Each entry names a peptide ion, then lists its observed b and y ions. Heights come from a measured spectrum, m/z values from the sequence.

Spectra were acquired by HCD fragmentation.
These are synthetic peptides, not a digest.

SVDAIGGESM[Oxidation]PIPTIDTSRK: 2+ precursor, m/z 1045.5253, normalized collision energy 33
187.108 10 b2
302.135 24 b3
373.172 43 b4
390.246 2 y3
486.256 6 b5
491.294 21 y4
606.321 20 y5
637.842 1 y11^2
719.405 5 y6
729.341 5 b8
802.901 6 y15^2
816.373 5 b9
820.452 4 y7
859.443 2 y16^2
894.962 5 y17^2
917.505 100 y8
952.475 3 y18^2
963.409 5 b10
1030.589 3 y9
1127.642 61 y10
1274.677 5 y11
1361.709 9 y12
1547.773 2 y14
1604.795 10 y15

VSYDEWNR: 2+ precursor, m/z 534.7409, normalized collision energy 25
175.119 4 y1
187.108 42 b2
289.162 7 y2
350.171 1 b3
441.691 31 y6^2
465.198 5 b4
475.241 19 y3
485.207 7 y7^2
594.241 1 b5
604.284 27 y4
719.311 61 y5
882.374 100 y6
969.406 86 y7

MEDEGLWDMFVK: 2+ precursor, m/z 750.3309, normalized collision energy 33
147.113 44 y1
246.181 31 y2
261.090 99 b2
376.117 73 b3
393.250 45 y3
505.160 11 b4
524.290 59 y4
562.181 10 b5
639.317 52 y5
675.265 8 b6
825.396 99 y6
861.345 4 b7
938.480 26 y7
976.372 10 b8
995.502 86 y8
1124.544 34 y9
1239.571 100 y10
1368.614 28 y11

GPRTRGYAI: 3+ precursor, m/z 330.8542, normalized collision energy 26
132.102 19 y1
203.139 2 y2
284.669 2 b5^2
311.183 1 b3
313.180 9 b6^2
366.202 1 y3
394.712 44 b7^2
430.230 100 b8^2
625.353 1 b6
788.416 5 b7

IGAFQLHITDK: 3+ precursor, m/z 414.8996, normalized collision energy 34
147.113 69 y1
171.113 44 b2
242.150 14 b3
262.140 29 y2
363.187 72 y3
363.711 9 y6^2
389.218 13 b4
476.271 68 y4
501.274 52 y8^2
517.277 10 b5
536.793 17 y9^2
565.304 39 y10^2
613.330 100 y5
726.414 94 y6
767.420 12 b7
854.473 39 y7
1001.541 20 y8

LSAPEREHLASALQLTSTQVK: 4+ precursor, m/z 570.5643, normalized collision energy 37
147.113 46 y1
201.123 40 b2
246.181 24 y2
272.160 8 b3
374.240 10 y3
460.733 68 b8^2
475.287 31 y4
517.275 62 b9^2
552.793 66 b10^2
562.320 73 y5
573.313 10 b16^3
596.309 81 b11^2
602.323 8 b17^3
631.828 92 b12^2
663.367 100 y6
688.370 30 b13^2
752.399 23 b14^2
776.451 53 y7
920.458 24 b8
1104.580 11 b10
1262.649 8 b12

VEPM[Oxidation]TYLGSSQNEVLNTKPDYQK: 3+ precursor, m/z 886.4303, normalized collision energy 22
147.113 7 y1
229.118 100 b2
275.171 4 y2
326.171 3 b3
438.235 16 y3
440.232 3 y7^2
473.206 10 b4
497.254 5 y8^2
553.796 7 y9^2
574.254 10 b5
603.330 6 y10^2
650.314 22 y5
667.851 1 y11^2
724.873 3 y12^2
737.317 25 b6
788.902 5 y13^2
832.418 20 y14^2
850.401 23 b7
875.934 24 y15^2
879.457 4 y7
904.445 91 y16^2
907.423 4 b8
960.987 67 y17^2
993.500 7 y8
1042.518 28 y18^2
1093.042 41 y19^2
1106.584 9 y9
1166.560 7 y20^2
1205.652 3 y10
1215.086 92 y21^2
1323.589 2 b12

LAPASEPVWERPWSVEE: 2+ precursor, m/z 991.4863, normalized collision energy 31
148.060 2 y1
185.128 6 b2
277.103 5 y2
282.181 9 b3
376.171 2 y3
440.250 2 b5
463.203 1 y4
569.293 7 b6
649.283 1 y5
707.344 5 y11^2
746.336 8 y6
765.414 1 b8
899.426 14 y15^2
902.437 14 y7
934.944 1 y16^2
951.493 2 b9
1031.479 13 y8
1080.536 1 b10
1217.559 25 y9
1236.637 3 b11
1316.627 7 y10
1413.680 100 y11
1519.769 1 b13
1542.722 9 y12
1606.801 1 b14
1629.754 17 y13
1700.792 5 y14
1705.870 1 b15
1797.844 5 y15

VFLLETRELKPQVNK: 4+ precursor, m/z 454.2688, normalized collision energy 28
147.113 3 y1
247.144 15 b2
261.156 7 y2
293.171 7 y5^2
357.219 1 y6^2
360.224 2 y3
360.228 2 b3
404.907 4 y10^3
413.761 3 y7^2
430.255 1 b7^2
447.921 4 y11^3
485.616 24 y12^3
485.617 24 b12^3
488.283 1 y4
518.640 1 b13^3
523.310 100 y13^3
556.333 5 y9^2
572.333 28 y14^3
585.336 15 y5
606.857 5 y10^2
671.378 22 y11^2
713.430 1 y6
727.920 31 y12^2
727.922 31 b12^2
784.462 4 y13^2

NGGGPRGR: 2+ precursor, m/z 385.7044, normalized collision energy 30
172.072 25 b2
175.119 100 y1
229.093 6 b3
232.140 20 y2
243.151 2 y4^2
271.662 4 y5^2
286.115 2 b4
300.172 10 y6^2
328.683 25 y7^2
485.294 3 y4
539.268 2 b6
599.337 3 y6
656.359 7 y7

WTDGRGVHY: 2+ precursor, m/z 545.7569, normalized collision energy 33
182.081 30 y1
288.134 7 b2
319.140 60 y2
344.680 12 y6^2
402.193 4 y7^2
452.717 13 y8^2
455.220 40 b8^2
475.230 5 y4
616.284 3 b5
673.305 8 b6
688.353 38 y6
772.374 47 b7
803.379 73 y7
904.427 100 y8
909.433 15 b8

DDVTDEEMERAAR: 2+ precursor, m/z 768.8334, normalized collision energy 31
175.119 32 y1
231.061 7 b2
317.193 6 y3
330.130 9 b3
367.192 10 y6^2
431.177 5 b4
431.714 12 y7^2
473.294 12 y4
496.235 82 y8^2
553.748 8 y9^2
653.806 100 y11^2
711.320 61 y12^2
1362.548 11 b12

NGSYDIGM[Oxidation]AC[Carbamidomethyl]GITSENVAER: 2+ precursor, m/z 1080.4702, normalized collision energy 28
172.072 6 b2
175.119 29 y1
259.104 15 b3
304.162 11 y2
375.199 50 y3
474.267 9 y4
537.194 60 b5
588.310 27 y5
650.278 25 b6
717.353 15 y6
755.835 8 y14^2
804.385 51 y7
812.377 11 y15^2
905.432 100 y8
925.372 8 b9
1075.538 65 y10
1235.568 58 y11
1306.606 74 y12
1510.662 93 y14